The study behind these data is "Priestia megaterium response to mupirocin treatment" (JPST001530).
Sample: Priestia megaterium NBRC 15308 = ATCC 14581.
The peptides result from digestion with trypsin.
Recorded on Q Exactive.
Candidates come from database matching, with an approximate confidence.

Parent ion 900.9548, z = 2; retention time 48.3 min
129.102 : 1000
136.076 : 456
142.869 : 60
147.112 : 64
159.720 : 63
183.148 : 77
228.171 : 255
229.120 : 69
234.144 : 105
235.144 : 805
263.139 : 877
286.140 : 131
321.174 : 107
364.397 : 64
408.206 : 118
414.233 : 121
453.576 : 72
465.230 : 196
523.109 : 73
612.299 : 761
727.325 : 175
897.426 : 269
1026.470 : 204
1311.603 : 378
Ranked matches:
  VYVKGEVEGIDFGSSSK, probability 99%
Modified residues: none
Calculated mass: 1799.8941 Da
Share of listed intensity explained: 94%
Bonds covered: 11 of 16
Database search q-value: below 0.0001
Source protein: 2,3,4,5-tetrahydropyridine-2,6-dicarboxylate N-acetyltransferase (dapD, A0A0B6AS09)
Residues: 24-40
Order taken from the database: V1-Y2, V3-K4, G5-V7, G9-I10
Peaks accounted for: 147.112 y(1), 234.144 y(2), 321.174 y(3), 408.206 y(4), 465.230 y(5), 612.299 y(6), 727.325 y(7), 897.426 y(9), 1026.470 y(10), 1311.603 y(13), 263.139 b(2), 129.102 y(1)-H2O, 235.144 a(2), 228.171 int. VK, 229.120 int. EV, 286.140 int. GEV, 414.233 int. VKGE, 136.076 imm. Y